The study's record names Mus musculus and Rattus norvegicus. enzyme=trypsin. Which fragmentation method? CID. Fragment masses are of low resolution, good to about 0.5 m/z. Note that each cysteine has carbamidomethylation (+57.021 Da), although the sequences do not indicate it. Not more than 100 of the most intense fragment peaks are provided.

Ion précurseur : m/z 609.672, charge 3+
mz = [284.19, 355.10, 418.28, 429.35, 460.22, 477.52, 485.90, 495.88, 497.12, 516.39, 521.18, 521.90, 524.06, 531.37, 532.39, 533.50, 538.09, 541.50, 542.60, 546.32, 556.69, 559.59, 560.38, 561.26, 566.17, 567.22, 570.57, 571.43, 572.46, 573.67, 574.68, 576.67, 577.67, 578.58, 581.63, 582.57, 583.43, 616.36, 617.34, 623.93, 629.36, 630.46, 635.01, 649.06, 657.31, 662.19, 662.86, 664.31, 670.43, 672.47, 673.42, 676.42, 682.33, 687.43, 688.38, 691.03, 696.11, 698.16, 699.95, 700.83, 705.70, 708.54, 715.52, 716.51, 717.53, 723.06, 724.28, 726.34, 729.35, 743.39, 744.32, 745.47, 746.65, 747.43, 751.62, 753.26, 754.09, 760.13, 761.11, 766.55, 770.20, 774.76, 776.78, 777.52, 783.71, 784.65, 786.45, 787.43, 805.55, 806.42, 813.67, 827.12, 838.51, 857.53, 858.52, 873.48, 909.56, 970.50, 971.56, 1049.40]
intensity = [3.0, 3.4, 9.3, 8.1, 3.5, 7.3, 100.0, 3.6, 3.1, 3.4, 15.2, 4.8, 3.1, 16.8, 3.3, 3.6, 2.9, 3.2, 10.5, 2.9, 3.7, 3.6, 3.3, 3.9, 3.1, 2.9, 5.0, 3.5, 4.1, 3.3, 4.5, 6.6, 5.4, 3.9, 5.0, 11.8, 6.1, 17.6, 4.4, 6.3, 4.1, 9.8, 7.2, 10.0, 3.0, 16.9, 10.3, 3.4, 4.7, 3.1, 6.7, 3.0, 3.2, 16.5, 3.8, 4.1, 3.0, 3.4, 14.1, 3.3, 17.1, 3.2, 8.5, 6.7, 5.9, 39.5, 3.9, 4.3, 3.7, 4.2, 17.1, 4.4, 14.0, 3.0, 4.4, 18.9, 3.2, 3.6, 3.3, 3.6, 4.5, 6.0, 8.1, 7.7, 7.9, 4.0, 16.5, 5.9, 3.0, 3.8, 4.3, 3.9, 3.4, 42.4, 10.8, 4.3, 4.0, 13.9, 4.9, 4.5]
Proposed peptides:
1. KICTIGIAPWGVIENR | confident
Monoisotopic mass: 1825.9873 Da
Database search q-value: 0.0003
Observed mass: 1825.994 Da
Assignments: y8^2 at 485.90, b8 at 857.53, b5 at 616.36, b13^2 at 705.70, y4 at 531.37, b7 at 786.45, y6 at 687.43, y9^2 at 521.18, y8 at 970.50, b8 13C at 858.52, y12^2 at 662.86, b12^2 at 649.06, y5 at 630.46, y3 at 418.28, b8^2 at 429.35, b6 at 673.42, b7 13C at 787.43, y8 13C at 971.56, b5 13C at 617.34, y7 at 873.48, y6 13C at 688.38, y4 13C at 532.39